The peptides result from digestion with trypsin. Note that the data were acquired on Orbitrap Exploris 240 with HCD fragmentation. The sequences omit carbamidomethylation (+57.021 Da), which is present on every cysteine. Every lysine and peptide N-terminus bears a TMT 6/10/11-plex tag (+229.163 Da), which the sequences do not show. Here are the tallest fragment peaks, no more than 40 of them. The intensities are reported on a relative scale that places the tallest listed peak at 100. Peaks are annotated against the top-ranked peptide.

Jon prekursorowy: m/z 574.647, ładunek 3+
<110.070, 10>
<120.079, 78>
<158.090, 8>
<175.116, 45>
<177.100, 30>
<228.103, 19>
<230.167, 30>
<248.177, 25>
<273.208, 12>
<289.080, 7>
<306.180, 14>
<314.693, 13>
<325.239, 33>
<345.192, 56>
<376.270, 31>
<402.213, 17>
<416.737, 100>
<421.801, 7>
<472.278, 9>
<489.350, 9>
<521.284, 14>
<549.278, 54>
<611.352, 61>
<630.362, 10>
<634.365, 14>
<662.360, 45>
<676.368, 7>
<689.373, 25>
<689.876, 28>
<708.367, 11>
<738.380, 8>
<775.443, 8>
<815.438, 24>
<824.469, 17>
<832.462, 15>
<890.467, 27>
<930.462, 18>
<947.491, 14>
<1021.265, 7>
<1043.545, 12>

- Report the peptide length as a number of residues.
  Number of residues: 13.

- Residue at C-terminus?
  It is arginine (R).

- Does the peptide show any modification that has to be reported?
  Yes, it is modified: deamidation on N1.

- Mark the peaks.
  416.737: y7^2+, 120.079: F immonium, 611.352: y5-NH3, 345.192: b1, 549.278: b3, 175.116: y1, 662.360: b4, 230.167: whole tag, 689.876: y12^2+ iso1, 890.467: b6, 689.373: y12^2+, 815.438: y7-NH3, 930.462: b7-NH3, 402.213: b2, 832.462: y7, 634.365: a4, 306.180: y5-NH3^2+, 521.284: a3, 947.491: b7, 314.693: y5^2+, 1043.545: y9-NH3, 775.443: b5, 158.090: y1-NH3

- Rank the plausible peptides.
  {"N[Deamidated]GFLLDGFPRTVR": "99%"}